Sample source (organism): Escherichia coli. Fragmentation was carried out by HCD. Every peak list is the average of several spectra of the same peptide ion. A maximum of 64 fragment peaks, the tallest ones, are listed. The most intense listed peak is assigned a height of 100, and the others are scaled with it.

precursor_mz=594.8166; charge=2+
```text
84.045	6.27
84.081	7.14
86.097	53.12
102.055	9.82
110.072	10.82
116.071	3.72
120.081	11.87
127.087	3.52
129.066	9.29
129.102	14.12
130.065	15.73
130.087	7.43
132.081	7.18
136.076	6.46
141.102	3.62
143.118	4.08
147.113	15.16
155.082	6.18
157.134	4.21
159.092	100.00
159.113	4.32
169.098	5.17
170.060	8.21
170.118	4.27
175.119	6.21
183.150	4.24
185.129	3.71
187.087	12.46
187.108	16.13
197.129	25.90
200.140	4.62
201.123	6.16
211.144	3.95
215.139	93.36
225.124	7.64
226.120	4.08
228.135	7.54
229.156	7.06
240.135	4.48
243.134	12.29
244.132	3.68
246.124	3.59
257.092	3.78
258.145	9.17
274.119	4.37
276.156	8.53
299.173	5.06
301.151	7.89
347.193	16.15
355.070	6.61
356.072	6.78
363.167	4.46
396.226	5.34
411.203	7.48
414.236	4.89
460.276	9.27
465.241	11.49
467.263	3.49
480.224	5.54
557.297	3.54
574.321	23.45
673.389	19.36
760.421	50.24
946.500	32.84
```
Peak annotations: imm E-H2O = 84.045 | imm K-NH3 = 84.081 | imm L/I = 86.097 | a1 = 102.055 | y1-H2O = 129.102 | y1-NH3 = 130.087 | y1 = 147.113 | internal LA-CO = 157.134 | imm W = 159.092 | internal SV-CO = 159.113 | internal SV-H2O = 169.098 | internal LA = 185.129 | internal SV = 187.108 | internal NL-CO = 200.140 | a2 = 215.139 | b2-H2O = 225.124 | internal NL = 228.135 | b2 = 243.134 | internal WS-CO = 246.124 | y2-H2O = 258.145 | internal WS = 274.119 | y2 = 276.156 | internal NLA = 299.173 | internal SVN = 301.151 | y3 = 347.193 | b3-H2O = 411.203 | internal SVNL = 414.236 | y4 = 460.276 | y8-NH3^2 = 465.241 | y5-NH3 = 557.297 | y5 = 574.321 | y6 = 673.389 | y7 = 760.421 | y8 = 946.500
Top candidate: EIWSVNLAEK
Confidence: 99%
Mods: none
Monoisotopic mass: 1187.6186 Da
Stretches of unproven order: E1-I2